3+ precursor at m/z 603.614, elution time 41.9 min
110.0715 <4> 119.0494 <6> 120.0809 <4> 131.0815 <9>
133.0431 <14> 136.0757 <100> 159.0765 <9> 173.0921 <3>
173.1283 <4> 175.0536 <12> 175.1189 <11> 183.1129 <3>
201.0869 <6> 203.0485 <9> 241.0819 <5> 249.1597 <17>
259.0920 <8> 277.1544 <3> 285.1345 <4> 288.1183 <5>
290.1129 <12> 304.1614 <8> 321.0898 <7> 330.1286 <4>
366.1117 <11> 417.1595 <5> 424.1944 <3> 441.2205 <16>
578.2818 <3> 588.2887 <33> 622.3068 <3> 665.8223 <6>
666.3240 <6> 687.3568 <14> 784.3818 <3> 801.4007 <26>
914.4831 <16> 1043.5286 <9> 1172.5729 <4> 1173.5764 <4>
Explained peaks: 175.1189 y1 +R | 304.1614 y2 +E | 441.2205 y3 +H | 588.2887 y4 +F | 687.3568 y5 +V | 801.4007 y6 +N | 914.4831 y7 +L | 1043.5286 y8 +E | 1172.5729 y9 +E | 622.3068 y10(2+) +A | 665.8223 y11(2+) +S | 203.0485 b1 +(ac)-C(cam) | 366.1117 b2 +Y | 424.1944 y3-NH3 | 175.0536 a1 | 131.0815 int(SA-CO) | 159.0765 int(SA) | 173.0921 int(AE-CO) | 201.0869 int(AE) | 241.0819 int(EE-H2O) | 249.1597 int(YL-CO) | 259.0920 int(EE) | 277.1544 int(YL) | 285.1345 int(FH) | 288.1183 int(SAE) | 330.1286 int(AEE) | 417.1595 int(SAEE) | 110.0715 imm(H) | 120.0809 imm(F) | 133.0431 imm(C(cam)) | 136.0757 imm(Y) | 666.3240 y11(2+)+i | 1173.5764 y9+i
Candidate sequences: {"(ac)-C(cam)YLSAEELNVFHER": "99%"}
Elemental formula: C79H117N21O26S | Explained intensity: 91% | Bond coverage: 13 of 13 | Taxon: Homo sapiens

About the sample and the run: Sample source (organism): Homo sapiens. The technique used to fragment the peptides was HCD.